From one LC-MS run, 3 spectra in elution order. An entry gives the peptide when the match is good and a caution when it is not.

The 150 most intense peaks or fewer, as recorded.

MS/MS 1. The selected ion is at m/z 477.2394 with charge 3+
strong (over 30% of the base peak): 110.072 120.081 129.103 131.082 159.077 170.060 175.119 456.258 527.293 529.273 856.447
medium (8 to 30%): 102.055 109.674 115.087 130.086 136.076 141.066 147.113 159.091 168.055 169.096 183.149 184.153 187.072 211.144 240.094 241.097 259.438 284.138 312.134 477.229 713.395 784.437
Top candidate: SAFGPAADSVAPSPR, 0.90
Precursor mass error: -2.4 ppm
Matched intensity: 43%
Backbone bonds with an ion: 5 of 14
Measured neutral mass: 1428.696 Da
Peak assignments: [(120.081, "imm. F"), (131.082, "a2+"), (141.066, "b2-H2O+"), (159.077, "b2+"), (169.096, "int PA"), (175.119, "y1+"), (187.072, "int AD"), (456.258, "y4+"), (527.293, "y5+"), (713.395, "y7+")]

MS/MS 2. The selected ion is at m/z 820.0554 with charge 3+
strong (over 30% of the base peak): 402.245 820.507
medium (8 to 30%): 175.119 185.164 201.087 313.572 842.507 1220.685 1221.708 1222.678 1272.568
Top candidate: AEAEADAERITDQAQRDADQVR, 0.60
Measured neutral mass: 2457.144 Da
Peak assignments: [(175.119, "y1+"), (201.087, "b2+"), (402.245, "y3+"), (1272.568, "b12+")]

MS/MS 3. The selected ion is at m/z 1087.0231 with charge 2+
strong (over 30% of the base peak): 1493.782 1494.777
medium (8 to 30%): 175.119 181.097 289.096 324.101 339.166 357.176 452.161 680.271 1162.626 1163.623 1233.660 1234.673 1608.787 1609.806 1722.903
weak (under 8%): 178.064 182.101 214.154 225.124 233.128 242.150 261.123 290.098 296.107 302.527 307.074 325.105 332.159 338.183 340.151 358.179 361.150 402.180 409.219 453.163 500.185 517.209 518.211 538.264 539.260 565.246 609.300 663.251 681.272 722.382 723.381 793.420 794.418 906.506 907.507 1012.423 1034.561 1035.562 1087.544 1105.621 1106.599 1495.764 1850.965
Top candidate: YC[Carbamidomethyl]QLDPYAGAQLALAEAYR, 0.99
Precursor mass error: +0.3 ppm
Matched intensity: 60%
Backbone bonds with an ion: 15 of 18
Measured neutral mass: 2172.032 Da
Peak assignments: [(175.119, "y1+"), (214.154, "int QL-CO"), (233.128, "int PY-CO"), (242.150, "int QL"), (261.123, "int PY"), (289.096, "int C[Carbamidomethyl]Q"), (290.098, "int C[Carbamidomethyl]Q iso1"), (296.107, "a2+"), (324.101, "b2+"), (325.105, "b2+ iso1"), (332.159, "int PYA"), (338.183, "y2+"), (357.176, "int QLD"), (358.179, "int QLD iso1"), (402.180, "int C[Carbamidomethyl]QL"), (409.219, "y3+"), (452.161, "b3+"), (453.163, "b3+ iso1"), (517.209, "int C[Carbamidomethyl]QLD"), (518.211, "int C[Carbamidomethyl]QLD iso1"), (538.264, "y4+"), (565.246, "b4+"), (609.300, "y5+"), (663.251, "b5-NH3+"), (680.271, "b5+"), (681.272, "b5+ iso1"), (722.382, "y6+"), (723.381, "y6+ iso1"), (793.420, "y7+"), (794.418, "y7+ iso1"), (906.506, "y8+"), (907.507, "y8+ iso1"), (1034.561, "y9+"), (1162.626, "y11+"), (1163.623, "y11+ iso1"), (1233.660, "y12+"), (1234.673, "y12+ iso1"), (1493.782, "y14+"), (1608.787, "y15+")]

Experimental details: Taxon: Microbacterium sp. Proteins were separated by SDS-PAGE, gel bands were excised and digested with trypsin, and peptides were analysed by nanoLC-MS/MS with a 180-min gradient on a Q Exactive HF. Experimental condition: strain: HG3. The proteins underwent trypsin digestion. The data come from Q Exactive HF.